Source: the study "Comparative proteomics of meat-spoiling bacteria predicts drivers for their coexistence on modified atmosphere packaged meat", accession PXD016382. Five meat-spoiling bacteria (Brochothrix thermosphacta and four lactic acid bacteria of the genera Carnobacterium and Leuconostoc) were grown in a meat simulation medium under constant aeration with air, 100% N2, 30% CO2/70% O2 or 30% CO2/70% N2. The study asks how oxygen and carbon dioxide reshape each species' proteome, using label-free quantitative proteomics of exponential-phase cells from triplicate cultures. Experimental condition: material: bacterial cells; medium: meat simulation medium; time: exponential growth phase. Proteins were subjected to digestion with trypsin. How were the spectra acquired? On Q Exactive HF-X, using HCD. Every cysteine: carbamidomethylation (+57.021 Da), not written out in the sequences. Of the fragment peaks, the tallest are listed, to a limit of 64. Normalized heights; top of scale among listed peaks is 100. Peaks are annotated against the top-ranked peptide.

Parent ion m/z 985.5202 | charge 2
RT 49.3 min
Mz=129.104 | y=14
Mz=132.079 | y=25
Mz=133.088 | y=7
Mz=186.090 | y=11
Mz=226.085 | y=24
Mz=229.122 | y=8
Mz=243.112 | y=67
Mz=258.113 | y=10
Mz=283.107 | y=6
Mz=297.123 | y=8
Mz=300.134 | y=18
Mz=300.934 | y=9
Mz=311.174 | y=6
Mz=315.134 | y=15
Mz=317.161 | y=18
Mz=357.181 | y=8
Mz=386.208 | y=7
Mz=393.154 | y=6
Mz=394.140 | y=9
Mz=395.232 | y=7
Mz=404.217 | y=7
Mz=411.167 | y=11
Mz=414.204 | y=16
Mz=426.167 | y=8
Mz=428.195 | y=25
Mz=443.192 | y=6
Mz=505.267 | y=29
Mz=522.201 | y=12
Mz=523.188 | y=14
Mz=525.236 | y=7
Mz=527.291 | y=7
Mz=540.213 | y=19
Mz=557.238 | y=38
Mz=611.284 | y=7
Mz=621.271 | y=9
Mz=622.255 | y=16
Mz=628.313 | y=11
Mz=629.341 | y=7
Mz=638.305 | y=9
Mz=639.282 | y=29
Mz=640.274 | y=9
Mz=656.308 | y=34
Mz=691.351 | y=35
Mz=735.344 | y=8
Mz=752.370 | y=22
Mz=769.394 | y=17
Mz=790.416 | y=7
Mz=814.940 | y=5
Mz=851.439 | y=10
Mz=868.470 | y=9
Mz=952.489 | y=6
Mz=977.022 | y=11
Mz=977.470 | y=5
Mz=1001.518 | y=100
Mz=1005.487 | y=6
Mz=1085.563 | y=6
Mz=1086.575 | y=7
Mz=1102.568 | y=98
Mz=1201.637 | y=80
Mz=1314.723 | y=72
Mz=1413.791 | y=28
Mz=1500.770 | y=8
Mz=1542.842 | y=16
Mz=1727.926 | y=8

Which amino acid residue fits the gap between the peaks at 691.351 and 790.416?
The gap amounts to 99.065; the matching residue is valine (V) at residue mass 99.068.

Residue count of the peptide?
The peptide is 17 residues long.

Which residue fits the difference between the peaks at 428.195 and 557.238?
That is a gap of 129.043, so it matches glutamate (E) (residue mass 129.043).

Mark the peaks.
404.217 is y3 +QEK, 505.267 is y4 +T, 691.351 is y5 +W, 790.416 is y6 +V, 1001.518 is y8 +PN, 1102.568 is y9 +T, 1201.637 is y10 +V, 1314.723 is y11 +I, 1413.791 is y12 +V, 1542.842 is y13 +E, 1727.926 is y15 +GQ, 243.112 is b2 +NQ, 300.134 is b3 +G, 428.195 is b4 +Q, 557.238 is b5 +E, 656.308 is b6 +V, 769.394 is b7 +I, 868.470 is b8 +V, 129.104 is y1-H2O, 386.208 is y3-H2O, 226.085 is b2-NH3, 283.107 is b3-NH3, 411.167 is b4-NH3, 540.213 is b5-NH3, 639.282 is b6-NH3, 752.370 is b7-NH3, 851.439 is b8-NH3, 952.489 is b9-NH3, 628.313 is a6, 186.090 is internal-QG, 229.122 is internal-EV, 258.113 is internal-QE, 297.123 is internal-GQE-H2O, 311.174 is internal-PNV, 315.134 is internal-GQE, 357.181 is internal-QEV, 414.204 is internal-GQEV, 443.192 is internal-QGQE

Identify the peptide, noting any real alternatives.
NQGQEVIVTPNVWTQEK 0.99

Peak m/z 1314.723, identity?
The peak at m/z 1314.723 comes from y11, that is, the last 11 residues (IVTPNVWTQEK), charge 1+.

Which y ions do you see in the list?
y3, y4, y5, y6, y8, y9, y10, y11, y12, y13 and y15.

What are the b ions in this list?
b2, b3, b4, b5, b6, b7 and b8.

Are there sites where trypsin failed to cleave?
No site was missed.